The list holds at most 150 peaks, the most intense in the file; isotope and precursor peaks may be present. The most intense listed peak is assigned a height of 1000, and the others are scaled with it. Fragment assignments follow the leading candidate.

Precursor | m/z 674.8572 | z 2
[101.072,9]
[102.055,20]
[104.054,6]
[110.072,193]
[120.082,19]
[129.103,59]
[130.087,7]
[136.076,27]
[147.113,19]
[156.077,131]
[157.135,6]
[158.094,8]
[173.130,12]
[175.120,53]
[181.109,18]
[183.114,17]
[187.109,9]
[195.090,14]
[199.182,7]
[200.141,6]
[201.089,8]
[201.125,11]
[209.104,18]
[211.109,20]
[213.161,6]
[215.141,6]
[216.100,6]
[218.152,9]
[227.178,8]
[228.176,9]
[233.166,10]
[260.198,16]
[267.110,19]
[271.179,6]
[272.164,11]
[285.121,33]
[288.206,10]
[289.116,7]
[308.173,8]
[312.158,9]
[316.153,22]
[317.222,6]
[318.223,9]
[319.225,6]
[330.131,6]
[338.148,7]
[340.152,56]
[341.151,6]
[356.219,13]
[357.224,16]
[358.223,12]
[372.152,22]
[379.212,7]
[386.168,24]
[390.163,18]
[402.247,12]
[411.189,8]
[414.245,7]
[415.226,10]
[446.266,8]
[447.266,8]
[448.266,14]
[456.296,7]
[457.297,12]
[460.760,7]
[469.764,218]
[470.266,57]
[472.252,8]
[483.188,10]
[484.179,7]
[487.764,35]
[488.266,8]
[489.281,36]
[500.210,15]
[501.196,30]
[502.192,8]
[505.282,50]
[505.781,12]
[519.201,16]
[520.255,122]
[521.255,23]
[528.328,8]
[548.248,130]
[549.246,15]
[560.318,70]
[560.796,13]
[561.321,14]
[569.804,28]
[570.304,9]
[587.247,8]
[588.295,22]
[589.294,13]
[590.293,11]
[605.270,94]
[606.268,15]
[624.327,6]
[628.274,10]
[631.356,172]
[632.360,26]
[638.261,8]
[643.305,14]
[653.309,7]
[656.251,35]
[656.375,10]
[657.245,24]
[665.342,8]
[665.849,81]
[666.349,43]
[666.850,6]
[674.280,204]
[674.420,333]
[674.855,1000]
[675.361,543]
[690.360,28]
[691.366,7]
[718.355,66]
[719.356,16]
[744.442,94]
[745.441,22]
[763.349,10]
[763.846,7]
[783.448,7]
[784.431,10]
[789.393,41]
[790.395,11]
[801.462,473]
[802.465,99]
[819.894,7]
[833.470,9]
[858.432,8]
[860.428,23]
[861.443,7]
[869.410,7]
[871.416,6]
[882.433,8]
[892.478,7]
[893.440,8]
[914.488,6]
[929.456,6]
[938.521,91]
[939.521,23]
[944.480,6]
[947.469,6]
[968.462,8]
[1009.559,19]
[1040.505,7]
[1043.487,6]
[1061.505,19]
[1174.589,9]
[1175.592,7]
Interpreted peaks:
mz,ion
175.12,y1 +R
288.21,y2 +L
402.25,y3 +N
489.28,y4 +S
560.32,y5 +A
631.36,y6 +A
744.44,y7 +L
801.46,y8 +G
938.52,y9 +H
469.76,y9²⁺
1009.56,y10 +A
505.28,y10²⁺
569.80,y11²⁺ +E
211.11,b2 +(pyro)-QV
340.15,b3 +E
411.19,b4 +A
548.25,b5 +H
605.27,b6 +G
718.36,b7 +L
789.39,b8 +A
860.43,b9 +A
947.47,b10 +S
1061.51,b11 +N
1174.59,b12 +L
158.09,y1-NH3
271.18,y2-NH3
472.25,y4-NH3
783.45,y8-H2O
784.43,y8-NH3
460.76,y9-H2O²⁺
560.80,y11-H2O²⁺
929.46,b10-H2O
1043.49,b11-H2O
183.11,a2
312.16,a3
520.26,a5
690.36,a7
665.85,parent-H2O²⁺
674.86,parent²⁺
181.11,int. AH-CO
195.09,int. HG
201.09,int. EA
209.10,int. AH
308.17,int. HGL
338.15,int. EAH
379.21,int. AHGL
101.07,imm. Q
102.06,imm. E
110.07,imm. H
470.27,y9²⁺ iso1
505.78,y10²⁺ iso1
521.26,a5 iso1
561.32,y5 iso1
570.30,y11²⁺ iso1
606.27,b6 iso1
632.36,y6 iso1
666.35,parent-H2O²⁺ iso1
666.85,parent-H2O²⁺ iso2
675.36,parent²⁺ iso1
691.37,a7 iso1
719.36,b7 iso1
745.44,y7 iso1
790.40,b8 iso1
802.47,y8 iso1
939.52,y9 iso1
1175.59,b12 iso1
Best candidate: (pyro)-QVEAHGLAASNLR
Confidence: almost certain, 99%
Modified residues: cyclisation to pyroglutamate on the N-terminus
Chemical formula: C57H93N19O19
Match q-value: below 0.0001
Taxon: Nitratidesulfovibrio vulgaris
Neutral mass: 1347.700 Da
Order taken from the database: Q1-V2

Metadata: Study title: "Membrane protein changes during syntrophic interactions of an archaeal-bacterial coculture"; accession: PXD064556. Organisms in this study: Nitratidesulfovibrio vulgaris str. Hildenborough and Methanococcus maripaludis S2. Recorded for this sample: material: whole cells; medium: CCMA medium, anaerobic, 37 °C; time: stationary phase. Digest: trypsin. For these measurements the instrument was Orbitrap Exploris 480 and fragmentation was done by HCD.